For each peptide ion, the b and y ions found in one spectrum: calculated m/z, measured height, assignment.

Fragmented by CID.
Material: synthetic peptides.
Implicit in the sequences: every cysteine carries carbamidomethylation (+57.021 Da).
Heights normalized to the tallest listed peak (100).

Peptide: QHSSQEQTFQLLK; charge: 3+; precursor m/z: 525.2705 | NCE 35
147.113 Th, 1 "y1" / 177.082 Th, 1 "b3²⁺" / 187.144 Th, 1 "y3²⁺"
251.173 Th, 1 "y4²⁺" / 260.197 Th, 7 "y2" / 266.125 Th, 2 "b2"
284.627 Th, 2 "b5²⁺" / 324.708 Th, 2 "y5²⁺" / 349.149 Th, 15 "b6²⁺"
353.157 Th, 2 "b3" / 373.281 Th, 7 "y3" / 375.231 Th, 8 "y6²⁺"
413.178 Th, 39 "b7²⁺" / 439.261 Th, 11 "y7²⁺" / 440.189 Th, 4 "b4"
463.702 Th, 31 "b8²⁺" / 501.340 Th, 10 "y4" / 503.782 Th, 9 "y8²⁺"
537.236 Th, 4 "b9²⁺" / 567.811 Th, 1 "y9²⁺" / 568.247 Th, 8 "b5"
601.265 Th, 9 "b10²⁺" / 611.327 Th, 1 "y10²⁺" / 648.408 Th, 35 "y5"
654.843 Th, 1 "y11²⁺" / 657.807 Th, 30 "b11²⁺" / 697.290 Th, 10 "b6"
714.349 Th, 100 "b12²⁺" / 723.373 Th, 1 "y12²⁺" / 749.456 Th, 39 "y6"
825.349 Th, 4 "b7" / 877.514 Th, 9 "y7" / 926.396 Th, 1 "b8"
1006.557 Th, 1 "y8" / 1073.465 Th, 1 "b9" / 1201.523 Th, 1 "b10"

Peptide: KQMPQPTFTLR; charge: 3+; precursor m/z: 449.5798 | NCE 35
129.084 Th, 14 "b2²⁺" / 175.119 Th, 10 "y1" / 195.129 Th, 2 "y3²⁺"
243.131 Th, 6 "b4²⁺" / 257.161 Th, 4 "b2" / 268.663 Th, 5 "y4²⁺"
288.203 Th, 16 "y2" / 307.160 Th, 100 "b5²⁺" / 319.187 Th, 4 "y5²⁺"
355.686 Th, 7 "b6²⁺" / 367.713 Th, 94 "y6²⁺" / 388.201 Th, 39 "b3"
389.251 Th, 40 "y3" / 406.210 Th, 50 "b7²⁺" / 479.744 Th, 10 "b8²⁺"
480.269 Th, 29 "y8²⁺" / 485.254 Th, 15 "b4" / 530.268 Th, 5 "b9²⁺"
536.319 Th, 58 "y4" / 545.789 Th, 11 "y9²⁺" / 613.313 Th, 81 "b5"
637.367 Th, 5 "y5" / 710.365 Th, 97 "b6" / 734.420 Th, 71 "y6"
811.413 Th, 2 "b7" / 862.478 Th, 1 "y7" / 958.482 Th, 1 "b8"
959.531 Th, 1 "y8" / 1059.529 Th, 1 "b9"

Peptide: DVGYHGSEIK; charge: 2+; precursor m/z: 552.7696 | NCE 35
215.103 Th, 7 "b2" / 260.197 Th, 37 "y2" / 267.150 Th, 1 "y5²⁺"
272.124 Th, 10 "b3" / 315.138 Th, 1 "b6²⁺" / 335.680 Th, 11 "y6²⁺"
389.239 Th, 2 "y3" / 417.211 Th, 9 "y7²⁺" / 423.175 Th, 1 "b8²⁺"
435.187 Th, 4 "b4" / 445.722 Th, 100 "y8²⁺" / 476.271 Th, 3 "y4"
479.717 Th, 1 "b9²⁺" / 495.256 Th, 91 "y9²⁺" / 533.293 Th, 33 "y5"
572.246 Th, 13 "b5" / 629.268 Th, 3 "b6" / 670.352 Th, 52 "y6"
716.300 Th, 2 "b7" / 833.415 Th, 7 "y7" / 845.342 Th, 64 "b8"
890.437 Th, 45 "y8" / 958.427 Th, 22 "b9"

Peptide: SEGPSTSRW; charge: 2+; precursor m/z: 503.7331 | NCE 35
205.097 Th, 8 "y1" / 217.082 Th, 35 "b2" / 274.103 Th, 12 "b3"
275.143 Th, 1 "y4²⁺" / 318.659 Th, 1 "y5²⁺" / 361.198 Th, 4 "y2"
367.185 Th, 31 "y6²⁺" / 371.156 Th, 2 "b4" / 395.696 Th, 100 "y7²⁺"
401.688 Th, 4 "b8²⁺" / 448.230 Th, 21 "y3" / 458.188 Th, 3 "b5"
460.217 Th, 4 "y8²⁺" / 549.278 Th, 14 "y4" / 559.236 Th, 9 "b6"
636.310 Th, 12 "y5" / 646.268 Th, 1 "b7" / 733.363 Th, 28 "y6"
790.384 Th, 97 "y7" / 802.369 Th, 16 "b8" / 919.427 Th, 1 "y8"

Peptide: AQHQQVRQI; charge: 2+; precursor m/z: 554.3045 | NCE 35
200.103 Th, 2 "b2" / 233.114 Th, 1 "b4²⁺" / 258.169 Th, 1 "y4²⁺"
260.160 Th, 1 "y2" / 337.162 Th, 7 "b3" / 386.227 Th, 1 "y6²⁺"
416.262 Th, 20 "y3" / 424.728 Th, 5 "b7²⁺" / 454.757 Th, 100 "y7²⁺"
465.220 Th, 7 "b4" / 488.757 Th, 30 "b8²⁺" / 515.330 Th, 11 "y4"
518.786 Th, 1 "y8²⁺" / 593.279 Th, 6 "b5" / 643.389 Th, 17 "y5"
692.347 Th, 12 "b6" / 771.447 Th, 22 "y6" / 848.449 Th, 6 "b7"
908.506 Th, 14 "y7" / 976.507 Th, 1 "b8"

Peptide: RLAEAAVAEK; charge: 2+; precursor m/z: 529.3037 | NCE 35
147.113 Th, 1 "y1" / 259.153 Th, 4 "y5²⁺" / 270.192 Th, 1 "b2"
271.158 Th, 1 "b5²⁺" / 276.155 Th, 17 "y2" / 306.677 Th, 5 "b6²⁺"
341.230 Th, 2 "b3" / 347.193 Th, 41 "y3" / 356.211 Th, 13 "b7²⁺"
359.193 Th, 1 "y7²⁺" / 391.730 Th, 5 "b8²⁺" / 446.261 Th, 11 "y4"
451.253 Th, 1 "y9²⁺" / 456.251 Th, 1 "b9²⁺" / 470.272 Th, 21 "b4"
517.298 Th, 5 "y5" / 541.309 Th, 11 "b5" / 588.335 Th, 15 "y6"
612.346 Th, 56 "b6" / 711.415 Th, 100 "b7" / 717.378 Th, 2 "y7"
782.452 Th, 98 "b8" / 788.415 Th, 5 "y8" / 901.499 Th, 8 "y9"
911.495 Th, 95 "b9"

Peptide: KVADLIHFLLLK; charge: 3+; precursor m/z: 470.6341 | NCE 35
147.113 Th, 4 "y1" / 187.144 Th, 1 "y3²⁺" / 228.171 Th, 1 "b2"
260.197 Th, 3 "y2" / 264.163 Th, 1 "b5²⁺" / 299.208 Th, 1 "b3"
317.220 Th, 1 "y5²⁺" / 373.281 Th, 3 "y3" / 385.750 Th, 31 "y6²⁺"
389.235 Th, 11 "b7²⁺" / 414.235 Th, 10 "b4" / 442.292 Th, 5 "y7²⁺"
462.769 Th, 5 "b8²⁺" / 486.365 Th, 6 "y4" / 498.834 Th, 34 "y8²⁺"
519.311 Th, 9 "b9²⁺" / 527.319 Th, 6 "b5" / 556.347 Th, 5 "y9²⁺"
575.853 Th, 12 "b10²⁺" / 591.866 Th, 64 "y10²⁺" / 632.395 Th, 15 "b11²⁺"
633.433 Th, 25 "y5" / 640.403 Th, 10 "b6" / 641.400 Th, 100 "y11²⁺"
770.492 Th, 17 "y6" / 777.462 Th, 1 "b7" / 883.576 Th, 2 "y7"
924.530 Th, 1 "b8" / 996.660 Th, 1 "y8" / 1037.614 Th, 1 "b9"
1111.687 Th, 1 "y9" / 1150.698 Th, 1 "b10"

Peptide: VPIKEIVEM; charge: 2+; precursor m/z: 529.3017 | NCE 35
150.058 Th, 2 "y1" / 197.128 Th, 4 "b2" / 279.101 Th, 10 "y2"
284.179 Th, 1 "b5²⁺" / 310.213 Th, 3 "b3" / 340.721 Th, 1 "b6²⁺"
378.169 Th, 7 "y3" / 390.255 Th, 4 "b7²⁺" / 431.241 Th, 4 "y7²⁺"
438.307 Th, 3 "b4" / 454.776 Th, 48 "b8²⁺" / 479.768 Th, 100 "y8²⁺"
491.253 Th, 2 "y4" / 567.350 Th, 1 "b5" / 620.296 Th, 1 "y5"
680.434 Th, 14 "b6" / 748.391 Th, 8 "y6" / 779.503 Th, 50 "b7"
861.475 Th, 12 "y7" / 908.545 Th, 36 "b8" / 958.528 Th, 4 "y8"

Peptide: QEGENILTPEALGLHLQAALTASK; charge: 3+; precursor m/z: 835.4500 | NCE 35
234.145 Th, 1 "y2" / 258.108 Th, 1 "b2" / 260.160 Th, 1 "y5²⁺"
295.679 Th, 1 "y6²⁺" / 305.182 Th, 1 "y3" / 315.130 Th, 1 "b3"
331.198 Th, 1 "y7²⁺" / 395.227 Th, 1 "y8²⁺" / 406.230 Th, 2 "y4"
444.173 Th, 2 "b4" / 451.769 Th, 1 "y9²⁺" / 519.314 Th, 1 "y5"
520.298 Th, 6 "y10²⁺" / 558.215 Th, 1 "b5" / 576.840 Th, 1 "y11²⁺"
590.351 Th, 3 "y6" / 605.351 Th, 3 "y12²⁺" / 661.388 Th, 4 "y7"
661.893 Th, 4 "y13²⁺" / 671.299 Th, 3 "b6" / 697.412 Th, 5 "y14²⁺"
761.933 Th, 2 "y15²⁺" / 784.384 Th, 4 "b7" / 789.446 Th, 7 "y8"
801.910 Th, 2 "b15²⁺" / 810.459 Th, 77 "y16²⁺" / 858.452 Th, 1 "b16²⁺"
860.983 Th, 68 "y17²⁺" / 885.431 Th, 1 "b8" / 902.531 Th, 6 "y9"
917.525 Th, 100 "y18²⁺" / 922.481 Th, 1 "b17²⁺" / 958.000 Th, 1 "b18²⁺"
974.067 Th, 14 "y19²⁺" / 982.484 Th, 1 "b9" / 993.518 Th, 1 "b19²⁺"
1031.089 Th, 23 "y20²⁺" / 1039.589 Th, 8 "y10" / 1050.060 Th, 1 "b20²⁺"
1095.610 Th, 2 "y21²⁺" / 1111.527 Th, 1 "b10" / 1136.103 Th, 1 "b22²⁺"
1152.674 Th, 2 "y11" / 1182.564 Th, 1 "b11" / 1209.695 Th, 3 "y12"
1295.648 Th, 1 "b12" / 1322.779 Th, 1 "y13" / 1352.669 Th, 1 "b13"
1393.816 Th, 1 "y14" / 1465.753 Th, 1 "b14" / 1522.859 Th, 1 "y15"
1602.812 Th, 1 "b15" / 1619.911 Th, 1 "y16" / 1720.959 Th, 1 "y17"
1834.043 Th, 1 "y18"

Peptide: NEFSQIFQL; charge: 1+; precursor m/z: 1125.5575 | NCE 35
391.161 Th, 13 "b3" / 407.229 Th, 2 "y3" / 478.193 Th, 4 "b4"
520.313 Th, 5 "y4" / 606.252 Th, 18 "b5" / 648.372 Th, 6 "y5"
719.336 Th, 100 "b6" / 735.404 Th, 10 "y6" / 866.404 Th, 60 "b7"
882.472 Th, 11 "y7" / 994.463 Th, 78 "b8" / 1011.515 Th, 2 "y8"

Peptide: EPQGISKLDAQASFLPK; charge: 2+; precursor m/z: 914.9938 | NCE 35
355.161 Th, 1 "b3" / 357.250 Th, 6 "y3" / 412.183 Th, 1 "b4"
427.243 Th, 1 "b8²⁺" / 431.245 Th, 1 "y8²⁺" / 504.318 Th, 4 "y4"
520.275 Th, 1 "b10²⁺" / 525.267 Th, 4 "b5" / 545.301 Th, 1 "y10²⁺"
584.304 Th, 1 "b11²⁺" / 591.350 Th, 9 "y5" / 609.348 Th, 2 "y11²⁺"
612.299 Th, 2 "b6" / 619.822 Th, 1 "b12²⁺" / 652.864 Th, 4 "y12²⁺"
662.387 Th, 9 "y6" / 663.338 Th, 2 "b13²⁺" / 709.406 Th, 2 "y13²⁺"
736.873 Th, 2 "b14²⁺" / 737.917 Th, 13 "y14²⁺" / 740.394 Th, 3 "b7"
790.446 Th, 7 "y7" / 793.415 Th, 23 "b15²⁺" / 801.946 Th, 13 "y15²⁺"
841.941 Th, 6 "b16²⁺" / 850.473 Th, 100 "y16²⁺" / 853.478 Th, 6 "b8"
861.483 Th, 39 "y8" / 968.505 Th, 10 "b9" / 976.510 Th, 27 "y9"
1039.542 Th, 3 "b10" / 1089.594 Th, 36 "y10" / 1167.600 Th, 2 "b11"
1217.689 Th, 15 "y11" / 1238.638 Th, 3 "b12" / 1304.721 Th, 55 "y12"
1325.670 Th, 2 "b13" / 1417.805 Th, 3 "y13" / 1472.738 Th, 4 "b14"
1474.826 Th, 12 "y14" / 1585.822 Th, 21 "b15" / 1602.885 Th, 1 "y15"
1682.875 Th, 1 "b16"

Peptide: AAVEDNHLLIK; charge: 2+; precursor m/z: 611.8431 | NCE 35
242.150 Th, 5 "b3" / 260.197 Th, 8 "y2" / 369.164 Th, 1 "b7²⁺"
369.237 Th, 1 "y6²⁺" / 371.193 Th, 2 "b4" / 373.281 Th, 11 "y3"
425.706 Th, 1 "b8²⁺" / 426.751 Th, 1 "y7²⁺" / 482.248 Th, 16 "b9²⁺"
486.219 Th, 15 "b5" / 486.365 Th, 15 "y4" / 491.272 Th, 18 "y8²⁺"
538.790 Th, 1 "b10²⁺" / 540.806 Th, 100 "y9²⁺" / 576.325 Th, 22 "y10²⁺"
600.262 Th, 3 "b6" / 623.424 Th, 6 "y5" / 737.321 Th, 25 "b7"
737.467 Th, 25 "y6" / 850.405 Th, 17 "b8" / 852.494 Th, 31 "y7"
963.489 Th, 29 "b9" / 981.536 Th, 40 "y8" / 1076.573 Th, 32 "b10"
1080.605 Th, 10 "y9" / 1151.642 Th, 1 "y10"

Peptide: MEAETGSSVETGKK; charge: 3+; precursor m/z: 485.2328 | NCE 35
147.113 Th, 1 "y1" / 217.142 Th, 1 "y4²⁺" / 261.090 Th, 18 "b2"
275.208 Th, 1 "y2" / 281.663 Th, 1 "y5²⁺" / 331.198 Th, 1 "y6²⁺"
332.127 Th, 3 "b3" / 332.229 Th, 3 "y3" / 374.714 Th, 1 "y7²⁺"
418.230 Th, 1 "y8²⁺" / 433.277 Th, 3 "y4" / 446.740 Th, 3 "y9²⁺"
461.170 Th, 1 "b4" / 497.264 Th, 9 "y10²⁺" / 562.218 Th, 16 "b5"
562.320 Th, 16 "y5" / 597.304 Th, 100 "y12²⁺" / 619.239 Th, 1 "b6"
661.825 Th, 81 "y13²⁺" / 706.271 Th, 1 "b7" / 748.420 Th, 1 "y7"
793.303 Th, 1 "b8" / 835.452 Th, 1 "y8" / 892.372 Th, 1 "b9"
892.473 Th, 1 "y9" / 993.521 Th, 1 "y10" / 1021.414 Th, 1 "b10"
1122.462 Th, 1 "b11" / 1122.564 Th, 1 "y11" / 1179.483 Th, 1 "b12"